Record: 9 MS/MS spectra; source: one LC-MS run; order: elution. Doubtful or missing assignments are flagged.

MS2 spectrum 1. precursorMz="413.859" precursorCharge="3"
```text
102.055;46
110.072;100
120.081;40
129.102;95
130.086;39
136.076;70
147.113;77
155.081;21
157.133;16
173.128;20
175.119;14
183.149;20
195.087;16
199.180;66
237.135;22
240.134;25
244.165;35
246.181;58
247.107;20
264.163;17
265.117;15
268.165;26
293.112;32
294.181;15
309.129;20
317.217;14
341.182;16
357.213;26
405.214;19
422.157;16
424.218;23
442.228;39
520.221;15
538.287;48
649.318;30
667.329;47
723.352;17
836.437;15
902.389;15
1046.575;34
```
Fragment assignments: y_1 +K 147.113, y_2 +F 294.181, y_7 902.389, y_8²⁺ +H 520.221, y_1-H2O 129.102, y_1-NH3 130.086, y_3-NH3 405.214, a_2 173.128, immonium H 110.072, immonium F 120.081, immonium Y 136.076
First choice: TVHYDSDQFK (prob. 0.90)

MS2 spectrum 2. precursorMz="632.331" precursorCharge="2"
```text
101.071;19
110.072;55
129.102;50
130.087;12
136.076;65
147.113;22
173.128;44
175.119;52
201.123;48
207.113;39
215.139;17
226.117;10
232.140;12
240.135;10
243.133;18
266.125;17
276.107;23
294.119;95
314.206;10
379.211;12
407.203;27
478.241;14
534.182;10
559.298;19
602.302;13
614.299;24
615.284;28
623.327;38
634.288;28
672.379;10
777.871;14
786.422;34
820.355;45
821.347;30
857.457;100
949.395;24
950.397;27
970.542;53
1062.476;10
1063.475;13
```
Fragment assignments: y_1 +R 175.119, y_2 +G 232.140, y_6 672.379, y_7 +N 786.422, y_8 +A 857.457, y_9 +L 970.542, b_2 +(fo)-QH 294.119, b_3 +L 407.203, b_4 +A 478.241, b_2-H2O 276.107, a_2 266.125, a_3 379.211, parent-H2O²⁺ 623.327, immonium Q 101.071, immonium H 110.072
First choice: (fo)-QHLANQQALGR (prob. 0.90)

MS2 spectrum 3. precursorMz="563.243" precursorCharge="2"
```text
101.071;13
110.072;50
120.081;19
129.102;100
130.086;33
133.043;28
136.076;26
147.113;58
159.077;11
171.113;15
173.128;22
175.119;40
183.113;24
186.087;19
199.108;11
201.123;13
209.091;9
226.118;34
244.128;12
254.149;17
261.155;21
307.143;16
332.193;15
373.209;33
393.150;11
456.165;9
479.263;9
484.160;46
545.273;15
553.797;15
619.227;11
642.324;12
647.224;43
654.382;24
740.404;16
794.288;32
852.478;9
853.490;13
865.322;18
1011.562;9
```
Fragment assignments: y_1 +K 147.113, y_2 +N 261.155, y_3 +A 332.193, y_4 +F 479.263, y_5 +Y 642.324, b_4 484.160, b_5 +Y 647.224, b_6 +F 794.288, b_7 +A 865.322, y_1-H2O 129.102, y_1-NH3 130.086, y_2-NH3 244.128, a_2 159.077, a_4 456.165, a_5 619.227, int(AN) 186.087, immonium H 110.072, immonium F 120.081, immonium C(cam) 133.043, immonium Y 136.076
First choice: (fo)-GTC(cam)HYFANK (prob. 0.80); alternatively other (prob. 0.20)

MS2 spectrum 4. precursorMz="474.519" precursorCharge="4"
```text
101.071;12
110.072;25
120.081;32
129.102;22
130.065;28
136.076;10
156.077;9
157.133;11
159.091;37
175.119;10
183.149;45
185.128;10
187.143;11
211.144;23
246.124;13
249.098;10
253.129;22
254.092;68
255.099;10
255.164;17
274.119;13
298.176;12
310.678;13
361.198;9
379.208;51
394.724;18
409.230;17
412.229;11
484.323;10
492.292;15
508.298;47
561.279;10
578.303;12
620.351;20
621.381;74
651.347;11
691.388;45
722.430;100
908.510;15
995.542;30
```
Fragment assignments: no assignments
First choice: no peptide assigned

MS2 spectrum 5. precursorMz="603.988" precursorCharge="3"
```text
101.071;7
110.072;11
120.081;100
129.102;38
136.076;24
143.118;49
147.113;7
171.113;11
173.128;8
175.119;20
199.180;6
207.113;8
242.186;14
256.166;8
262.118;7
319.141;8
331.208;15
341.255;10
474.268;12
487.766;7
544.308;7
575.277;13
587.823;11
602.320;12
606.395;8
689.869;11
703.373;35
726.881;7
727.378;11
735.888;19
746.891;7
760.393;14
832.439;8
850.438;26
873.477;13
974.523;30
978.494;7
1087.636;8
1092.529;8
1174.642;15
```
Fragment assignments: y_1 +R 175.119, y_3 +GV 331.208, y_5 +ED 575.277, y_6 +K(cam) 760.393, y_7 +L 873.477, y_8 +T 974.523, y_8²⁺ 487.766, y_9²⁺ +I 544.308, y_10 +S 1174.642, y_10²⁺ 587.823, y_12²⁺ +GF 689.869, y_13²⁺ +N 746.891, b_2 +GI 171.113, a_2 143.118, int(FN) 262.118, int(FNG) 319.141, immonium F 120.081
First choice: GIFNGFSITLK(cam)EDGVR (prob. 0.70); alternatively other (prob. 0.30)

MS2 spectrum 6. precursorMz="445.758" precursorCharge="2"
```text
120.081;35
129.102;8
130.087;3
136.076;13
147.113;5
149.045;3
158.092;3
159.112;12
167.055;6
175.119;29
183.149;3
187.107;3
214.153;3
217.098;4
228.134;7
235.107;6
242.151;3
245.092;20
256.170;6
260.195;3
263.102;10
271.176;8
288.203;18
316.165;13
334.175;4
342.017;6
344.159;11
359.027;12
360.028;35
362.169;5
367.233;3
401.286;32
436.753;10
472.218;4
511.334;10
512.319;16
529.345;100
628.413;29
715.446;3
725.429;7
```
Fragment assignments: y_1 +R 175.119, y_2 +L 288.203, y_3 +I 401.286, y_4 +Q 529.345, y_5 +V 628.413, y_6 +S 715.446, b_2 +(fo)-FS 263.102, b_3 +V 362.169, y_1-NH3 158.092, y_2-NH3 271.176, y_4-H2O 511.334, y_4-NH3 512.319, b_2-H2O 245.092, b_3-H2O 344.159, b_4-H2O 472.218, a_2 235.107, a_3 334.175, parent-H2O²⁺ 436.753, int(SV-CO) 159.112, int(SV) 187.107, int(QI-CO) 214.153, int(VQ) 228.134, int(QI) 242.151, immonium F 120.081
First choice: (fo)-FSVQILR (prob. 0.90)

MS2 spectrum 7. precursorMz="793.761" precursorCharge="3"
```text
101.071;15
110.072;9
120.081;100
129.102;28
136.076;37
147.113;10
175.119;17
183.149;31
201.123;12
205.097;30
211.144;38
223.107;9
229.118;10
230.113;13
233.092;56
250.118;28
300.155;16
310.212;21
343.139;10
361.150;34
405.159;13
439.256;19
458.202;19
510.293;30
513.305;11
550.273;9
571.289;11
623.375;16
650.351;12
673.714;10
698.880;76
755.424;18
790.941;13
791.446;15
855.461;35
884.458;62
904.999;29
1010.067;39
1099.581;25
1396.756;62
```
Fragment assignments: y_1 +R 175.119, y_6 650.351, y_8 +PH 884.458, y_10 +SK 1099.581, y_13 +PSI 1396.756, y_13²⁺ 698.880, y_14²⁺ +L 755.424, y_15²⁺ +A 790.941, y_16²⁺ +E 855.461, y_17²⁺ +V 904.999, y_19²⁺ +PL 1010.067, y_19³⁺ 673.714, b_2 +(fo)-GF 233.092, b_3 +Q 361.150, b_4 +P 458.202, b_5 +L 571.289, b_3-H2O 343.139, a_2 205.097, int(PL-CO) 183.149, int(SI) 201.123, int(PL) 211.144, int(VE) 229.118, int(VEA) 300.155, int(PLV) 310.212, int(PLVE) 439.256, int(PLVEA) 510.293, int(PSISK) 513.305, int(PLVEAL) 623.375, immonium Q 101.071, immonium H 110.072, immonium F 120.081, y_15²⁺+i 791.446
First choice: (fo)-GFQPLVEALPSISKPHSTSTVR (prob. 0.80); alternatively other (prob. 0.20)

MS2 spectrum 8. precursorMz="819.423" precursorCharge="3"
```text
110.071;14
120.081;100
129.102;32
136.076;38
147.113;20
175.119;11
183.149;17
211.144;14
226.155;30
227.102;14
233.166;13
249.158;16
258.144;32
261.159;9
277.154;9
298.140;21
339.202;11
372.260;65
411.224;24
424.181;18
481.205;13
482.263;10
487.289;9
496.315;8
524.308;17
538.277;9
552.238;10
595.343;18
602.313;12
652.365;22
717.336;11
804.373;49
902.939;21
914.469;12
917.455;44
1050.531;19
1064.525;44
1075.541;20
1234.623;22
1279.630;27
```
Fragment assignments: no assignments
First choice: no reliable match

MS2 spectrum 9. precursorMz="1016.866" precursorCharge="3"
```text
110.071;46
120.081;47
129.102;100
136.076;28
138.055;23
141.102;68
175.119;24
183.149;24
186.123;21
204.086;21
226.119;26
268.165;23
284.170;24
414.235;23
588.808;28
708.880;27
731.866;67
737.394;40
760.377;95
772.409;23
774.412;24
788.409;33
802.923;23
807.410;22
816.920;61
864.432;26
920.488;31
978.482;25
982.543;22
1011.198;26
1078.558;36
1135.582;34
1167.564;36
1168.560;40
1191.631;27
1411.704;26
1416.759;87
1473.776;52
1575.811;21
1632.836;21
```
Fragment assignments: no assignments
First choice: unknown

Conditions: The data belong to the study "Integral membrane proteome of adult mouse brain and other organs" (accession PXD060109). The sample was taken from Mus musculus. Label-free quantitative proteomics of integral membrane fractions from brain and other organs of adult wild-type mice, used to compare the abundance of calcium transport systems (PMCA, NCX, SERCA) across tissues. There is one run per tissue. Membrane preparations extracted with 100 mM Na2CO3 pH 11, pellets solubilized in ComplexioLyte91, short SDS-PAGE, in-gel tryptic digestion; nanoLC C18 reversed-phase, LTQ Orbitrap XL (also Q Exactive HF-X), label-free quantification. The sample: genotype: wild type; material: lung; extract: integral membrane fraction (carbonate-extracted); time: adult. The proteins had been digested by trypsin.